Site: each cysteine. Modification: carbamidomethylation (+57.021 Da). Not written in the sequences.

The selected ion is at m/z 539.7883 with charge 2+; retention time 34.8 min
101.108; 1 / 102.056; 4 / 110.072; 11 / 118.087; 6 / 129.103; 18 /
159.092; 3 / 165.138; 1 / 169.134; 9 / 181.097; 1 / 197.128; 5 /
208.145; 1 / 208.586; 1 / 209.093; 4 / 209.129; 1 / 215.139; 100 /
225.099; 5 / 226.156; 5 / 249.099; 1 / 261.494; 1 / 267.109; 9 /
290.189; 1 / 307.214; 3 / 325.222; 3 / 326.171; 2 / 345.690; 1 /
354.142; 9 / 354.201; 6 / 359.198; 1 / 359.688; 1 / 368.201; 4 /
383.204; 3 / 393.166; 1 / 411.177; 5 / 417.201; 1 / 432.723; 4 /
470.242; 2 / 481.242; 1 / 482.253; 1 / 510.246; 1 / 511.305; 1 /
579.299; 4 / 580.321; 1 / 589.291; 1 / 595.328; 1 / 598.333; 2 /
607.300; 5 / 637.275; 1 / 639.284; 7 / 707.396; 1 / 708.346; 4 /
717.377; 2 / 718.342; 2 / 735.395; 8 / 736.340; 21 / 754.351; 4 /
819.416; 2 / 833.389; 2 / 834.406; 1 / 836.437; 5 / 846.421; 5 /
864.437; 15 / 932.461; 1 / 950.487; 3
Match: KPVWSHEPV
Match confidence: 99%
Elemental formula: C51H75N13O13
Precursor error: +1.2 ppm
Intensity explained: 76%
Measured neutral mass: 1077.562 Da
Peak labels: {"101.11": "a1", "102.06": "E immonium", "110.07": "H immonium", "118.09": "y1", "159.09": "W immonium", "197.13": "y2-18", "208.15": "b2-18", "209.13": "b2-17", "215.14": "y2", "225.10": "internal SH", "226.16": "b2", "249.10": "internal HE-18", "267.11": "internal HE", "307.21": "b3-18", "325.22": "b3", "326.17": "y3-18", "354.14": "internal SHE", "359.20": "b6-18^2", "359.69": "b6-17^2", "368.20": "b6^2", "393.17": "internal WSH-18", "411.18": "internal WSH", "432.72": "b7^2", "470.24": "internal PVWS", "481.24": "y4", "510.25": "internal VWSH", "511.31": "b4", "580.32": "b5-18", "598.33": "b5", "607.30": "internal PVWSH", "707.40": "a6", "717.38": "b6-18", "735.40": "b6", "736.34": "y6-18", "754.35": "y6", "846.42": "b7-18", "864.44": "b7", "932.46": "y8-18"}

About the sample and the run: The sample derives from Homo sapiens. Experimental condition: run type: fraction series; material: kidney cortex biopsy, pooled; fraction: gel slice 18. Protease: trypsin. Instrument of acquisition: Q Exactive HF.